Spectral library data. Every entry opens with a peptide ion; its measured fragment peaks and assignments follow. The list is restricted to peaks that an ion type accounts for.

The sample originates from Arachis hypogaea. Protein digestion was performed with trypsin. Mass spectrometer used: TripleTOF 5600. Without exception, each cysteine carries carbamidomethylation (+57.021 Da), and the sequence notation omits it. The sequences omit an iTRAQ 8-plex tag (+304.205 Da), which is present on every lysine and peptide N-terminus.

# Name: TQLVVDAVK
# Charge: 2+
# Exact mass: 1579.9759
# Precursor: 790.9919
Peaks
305.214;2238 cleaved tag
406.267;2105 b1
451.313;10000 y1
516.313;1286 b2-H2O
534.316;3283 b2
550.396;1526 y2
621.422;4247 y3
647.411;5528 b3
736.446;1918 y4
746.478;4087 b4
782.002;1544 p-H2O²⁺
782.489;1927 p-NH3²⁺
845.555;2762 b5
934.577;2556 y6
960.571;1207 b6
1130.659;3853 b8
Estimated probability: 0.99

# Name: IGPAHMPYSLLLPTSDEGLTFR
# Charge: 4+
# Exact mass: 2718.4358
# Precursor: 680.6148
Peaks
110.071;2004 imm(H)
171.113;1530 int(GL)
175.118;1432 y1
199.107;886 int(PT)
233.129;1507 int(PY-CO)
249.123;489 int(TF)
261.124;1098 int(PY)
305.162;638 y2-NH3
305.211;586 cleaved tag
322.187;608 y2
330.145;3477 int(PYS-H2O)
348.155;1816 int(PYS)
401.164;600 int(PTSD)
418.293;1948 b1
423.232;895 y3
475.313;1236 b2
593.334;2098 y5
643.407;3774 b4
722.388;3445 y6
742.922;1110 b11²⁺
780.468;4345 b5
837.398;1441 y7
883.511;547 a6
911.513;3857 b6
924.434;3020 y8
1025.493;2277 y9
1104.534;1001 y10-H2O
1122.540;10000 y10
1143.617;555 a8
1171.628;1763 b8
1240.641;5394 b9-H2O
1258.648;2617 b9
1353.721;4216 b10-H2O
1371.731;1930 b10
Estimated probability: 0.99